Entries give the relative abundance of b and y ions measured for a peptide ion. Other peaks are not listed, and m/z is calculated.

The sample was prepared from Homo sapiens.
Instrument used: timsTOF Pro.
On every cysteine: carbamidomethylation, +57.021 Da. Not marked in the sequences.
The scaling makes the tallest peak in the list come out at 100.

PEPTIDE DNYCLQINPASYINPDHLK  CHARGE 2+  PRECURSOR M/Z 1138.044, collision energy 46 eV
mz=907.398 int=100 "b7"
mz=230.077 int=97 "b2"
mz=393.140 int=96 "b3"
mz=553.171 int=71 "b4"
mz=1118.494 int=66 "b9"
mz=794.314 int=48 "b6"
mz=1021.441 int=46 "b8"
mz=666.255 int=41 "b5"
mz=1157.595 int=38 "y10"
mz=609.336 int=36 "y5"
mz=1368.691 int=35 "y12"
mz=723.378 int=31 "y6"

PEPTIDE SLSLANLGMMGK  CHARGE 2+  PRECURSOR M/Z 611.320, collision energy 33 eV
mz=466.215 int=100 "y4"
mz=821.401 int=97 "y8"
mz=288.155 int=66 "b3"
mz=750.364 int=56 "y7"
mz=699.404 int=54 "b7"
mz=934.485 int=54 "y9"
mz=472.277 int=51 "b5"
mz=636.321 int=46 "y6"
mz=1021.517 int=42 "y10"
mz=523.237 int=35 "y5"

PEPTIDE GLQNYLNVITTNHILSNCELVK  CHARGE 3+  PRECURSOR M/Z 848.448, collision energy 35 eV
mz=1123.086 int=100 "y19^2"
mz=714.369 int=86 "y12^2"
mz=576.278 int=74 "b5"
mz=663.845 int=70 "y11^2"
mz=821.435 int=62 "y14^2"
mz=1066.064 int=61 "y18^2"
mz=764.893 int=59 "y13^2"
mz=927.991 int=57 "y16^2"
mz=299.171 int=56 "b3"
mz=870.969 int=55 "y15^2"
mz=849.413 int=46 "y7"
mz=984.533 int=45 "y17^2"
mz=1187.115 int=43 "y20^2"
mz=648.339 int=43 "y5"
mz=962.498 int=43 "y8"
mz=689.362 int=42 "b6"
mz=538.294 int=40 "y9^2"
mz=1015.557 int=38 "b9"
mz=762.381 int=30 "y6"
mz=1116.605 int=16 "b10"
mz=1212.641 int=11 "y10"
mz=1326.683 int=5 "y11"

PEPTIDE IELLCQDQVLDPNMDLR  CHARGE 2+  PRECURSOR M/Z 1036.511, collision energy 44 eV
mz=745.366 int=100 "y6"
mz=860.393 int=62 "y7"
mz=1212.629 int=45 "b10"
mz=629.333 int=43 "b5"
mz=757.391 int=42 "b6"
mz=973.477 int=41 "y8"
mz=288.203 int=39 "y2"
mz=403.230 int=37 "y3"
mz=469.302 int=35 "b4"
mz=356.218 int=33 "b3"
mz=1072.546 int=29 "y9"
mz=648.313 int=28 "y5"
mz=1315.631 int=23 "y11"
mz=1000.477 int=22 "b8"
mz=872.418 int=21 "b7"
mz=1327.656 int=19 "b11"
mz=1603.720 int=19 "y13"
mz=1099.545 int=17 "b9"
mz=1200.604 int=15 "y10"

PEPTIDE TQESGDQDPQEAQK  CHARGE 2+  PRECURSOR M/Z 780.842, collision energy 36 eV
mz=359.156 int=100 "b3"
mz=1331.571 int=88 "y12"
mz=446.188 int=70 "b4"
mz=475.251 int=67 "y4"
mz=700.362 int=64 "y6"
mz=230.114 int=56 "b2"
mz=815.389 int=54 "y7"
mz=346.208 int=49 "y3"
mz=746.295 int=48 "b7"
mz=618.237 int=45 "b6"
mz=943.448 int=44 "y8"
mz=503.210 int=31 "b5"
mz=1086.433 int=31 "b10"
mz=1115.496 int=31 "y10"
mz=861.322 int=30 "b8"
mz=1202.528 int=29 "y11"
mz=603.310 int=20 "y5"

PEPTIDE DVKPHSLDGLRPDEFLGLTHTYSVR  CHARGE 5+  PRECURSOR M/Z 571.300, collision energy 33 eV
mz=625.330 int=100 "y5"
mz=981.016 int=54 "y17^2"
mz=780.394 int=49 "b14^2"
mz=361.219 int=39 "y3"
mz=863.437 int=38 "y7"
mz=577.309 int=35 "b5"
mz=853.928 int=34 "b15^2"
mz=573.817 int=32 "y10^2"
mz=762.389 int=26 "y6"
mz=892.452 int=18 "b8"
mz=524.283 int=10 "y4"
mz=1033.542 int=10 "y9"
mz=1146.627 int=5 "y10"

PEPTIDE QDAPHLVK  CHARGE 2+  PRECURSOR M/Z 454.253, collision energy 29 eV
mz=496.324 int=100 "y4"
mz=779.441 int=76 "y7"
mz=593.377 int=74 "y5"
mz=359.265 int=64 "y3"
mz=549.242 int=38 "b5"
mz=664.414 int=37 "y6"

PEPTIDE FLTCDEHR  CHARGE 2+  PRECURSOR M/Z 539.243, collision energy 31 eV
mz=556.247 int=100 "y4"
mz=817.326 int=94 "y6"
mz=261.160 int=91 "b2"
mz=441.220 int=67 "y3"
mz=716.278 int=61 "y5"
mz=312.178 int=60 "y2"
mz=930.410 int=60 "y7"
mz=362.207 int=6 "b3"

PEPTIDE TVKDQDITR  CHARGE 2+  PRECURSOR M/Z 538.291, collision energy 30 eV
mz=875.458 int=100 "y7"
mz=632.336 int=89 "y5"
mz=747.363 int=67 "y6"
mz=504.278 int=41 "y4"
mz=389.251 int=28 "y3"

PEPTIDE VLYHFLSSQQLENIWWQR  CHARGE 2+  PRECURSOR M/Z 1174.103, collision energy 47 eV
mz=660.350 int=100 "b5"
mz=675.336 int=72 "y4"
mz=1316.700 int=65 "b11"
mz=489.257 int=62 "y3"
mz=303.178 int=45 "y2"
mz=1672.869 int=34 "b14"
mz=1272.648 int=33 "y9"
mz=773.434 int=26 "b6"

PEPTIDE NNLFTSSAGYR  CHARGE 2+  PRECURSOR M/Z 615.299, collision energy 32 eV
mz=741.353 int=100 "y7"
mz=888.421 int=72 "y8"
mz=640.305 int=30 "y6"
mz=342.177 int=18 "b3"
mz=553.273 int=16 "y5"
mz=1001.505 int=14 "y9"
mz=229.093 int=8 "b2"
mz=466.241 int=6 "y4"
mz=395.204 int=5 "y3"
mz=764.357 int=4 "b7"
mz=677.325 int=3 "b6"
mz=489.246 int=3 "b4"
mz=590.293 int=3 "b5"
mz=1115.548 int=1 "y10"

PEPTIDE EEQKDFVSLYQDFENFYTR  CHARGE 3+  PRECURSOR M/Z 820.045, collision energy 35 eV
mz=630.273 int=100 "b5"
mz=1142.508 int=85 "b18^2"
mz=1091.479 int=80 "y8"
mz=741.841 int=71 "b12^2"
mz=876.410 int=65 "b7"
mz=620.298 int=64 "b10^2"
mz=700.341 int=64 "y5"
mz=976.452 int=63 "y7"
mz=963.442 int=57 "b8"
mz=972.444 int=53 "y15^2"
mz=586.298 int=51 "y4"
mz=829.384 int=48 "y6"
mz=1076.526 int=43 "b9"
mz=777.341 int=40 "b6"
mz=691.804 int=34 "y10^2"
mz=610.273 int=32 "y9^2"
mz=1219.538 int=17 "y9"
mz=439.230 int=6 "y3"

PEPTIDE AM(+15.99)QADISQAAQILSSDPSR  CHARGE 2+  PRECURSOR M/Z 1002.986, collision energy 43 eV
mz=648.295 int=100 "y6"
mz=646.286 int=90 "b6"
mz=1002.521 int=76 "y9"
mz=1003.451 int=68 "b10"
mz=761.379 int=57 "y7"
mz=1131.510 int=56 "b11"
mz=932.414 int=52 "b9"
mz=861.377 int=44 "b8"
mz=474.231 int=41 "y4"
mz=533.202 int=39 "b5"
mz=1587.797 int=34 "y15"
mz=874.463 int=28 "y8"
mz=1073.559 int=26 "y10"
mz=1244.594 int=19 "b12"
mz=1144.596 int=10 "y11"

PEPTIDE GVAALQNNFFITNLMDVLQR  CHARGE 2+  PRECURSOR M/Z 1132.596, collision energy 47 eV
mz=416.262 int=100 "y3"
mz=515.330 int=82 "y4"
mz=540.314 int=61 "b6"
mz=761.397 int=60 "y6"
mz=915.468 int=50 "b9"
mz=768.400 int=49 "b8"
mz=630.357 int=47 "y5"
mz=412.255 int=46 "b5"
mz=1202.656 int=45 "y10"
mz=1175.621 int=43 "b11"
mz=988.524 int=38 "y8"
mz=1089.572 int=38 "y9"
mz=1349.725 int=35 "y11"
mz=303.178 int=33 "y2"
mz=1062.537 int=30 "b10"
mz=1496.793 int=29 "y12"
mz=874.482 int=21 "y7"